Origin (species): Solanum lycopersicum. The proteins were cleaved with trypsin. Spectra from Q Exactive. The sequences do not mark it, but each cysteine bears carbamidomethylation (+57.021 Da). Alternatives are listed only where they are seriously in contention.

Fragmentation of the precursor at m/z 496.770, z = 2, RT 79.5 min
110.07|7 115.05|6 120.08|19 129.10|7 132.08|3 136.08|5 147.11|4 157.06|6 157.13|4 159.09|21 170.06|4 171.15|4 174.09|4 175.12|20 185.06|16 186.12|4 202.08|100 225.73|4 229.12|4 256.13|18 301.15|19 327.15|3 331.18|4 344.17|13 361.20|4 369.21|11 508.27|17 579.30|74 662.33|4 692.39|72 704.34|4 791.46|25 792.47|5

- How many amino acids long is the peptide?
  Its length is 8 residues.

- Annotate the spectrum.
  - y1 +R, 175.12
- y4 +TRM[Oxidation], 579.30
- y5 +L, 692.39
- y6 +V, 791.46
- b2 +SN, 202.08
- b3 +V, 301.15
- b2-NH3, 185.06
- a2, 174.09

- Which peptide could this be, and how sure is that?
  SNVLTRM[Oxidation]R, probability 95%